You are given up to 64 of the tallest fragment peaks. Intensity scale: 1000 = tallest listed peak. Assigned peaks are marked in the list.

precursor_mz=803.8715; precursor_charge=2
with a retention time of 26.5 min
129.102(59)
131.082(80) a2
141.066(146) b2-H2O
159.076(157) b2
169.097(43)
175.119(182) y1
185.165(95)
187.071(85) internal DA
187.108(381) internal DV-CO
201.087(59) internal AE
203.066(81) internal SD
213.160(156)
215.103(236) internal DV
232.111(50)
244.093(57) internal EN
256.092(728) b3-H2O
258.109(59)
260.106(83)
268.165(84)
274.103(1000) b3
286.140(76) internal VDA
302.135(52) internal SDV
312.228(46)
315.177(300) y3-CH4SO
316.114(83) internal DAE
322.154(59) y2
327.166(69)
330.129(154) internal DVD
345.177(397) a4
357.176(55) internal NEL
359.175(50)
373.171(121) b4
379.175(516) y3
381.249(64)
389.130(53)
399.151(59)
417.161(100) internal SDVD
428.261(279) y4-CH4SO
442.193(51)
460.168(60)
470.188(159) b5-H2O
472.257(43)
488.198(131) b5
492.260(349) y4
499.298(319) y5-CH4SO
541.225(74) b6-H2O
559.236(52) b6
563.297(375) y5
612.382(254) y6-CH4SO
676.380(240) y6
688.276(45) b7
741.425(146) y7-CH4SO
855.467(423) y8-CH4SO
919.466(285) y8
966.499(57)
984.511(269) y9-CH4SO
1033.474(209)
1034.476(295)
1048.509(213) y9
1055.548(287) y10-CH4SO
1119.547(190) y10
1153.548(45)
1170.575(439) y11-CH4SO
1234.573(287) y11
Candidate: ASDVDAENELALGM(ox)R - confident, 99%
Modifications: oxidation on M14
Molecular formula: C64H107N19O27S
Calculated mass: 1605.7305 Da
Precursor error: -1.2 ppm
Explained intensity: 85%
Backbone bonds with an ion: 12 of 14
Residues whose order the peaks leave open: A1-S2, N8-E9

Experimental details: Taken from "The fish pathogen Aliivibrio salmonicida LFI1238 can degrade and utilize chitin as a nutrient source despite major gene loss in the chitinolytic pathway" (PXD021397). This one is from Aliivibrio salmonicida LFI1238. Recorded for this sample: strain: LFI1238; medium: minimal medium with 1% beta-chitin as sole carbon source; time: mid-exponential phase. The protease used was trypsin. Spectra were acquired by HCD fragmentation; the instrument was Q Exactive.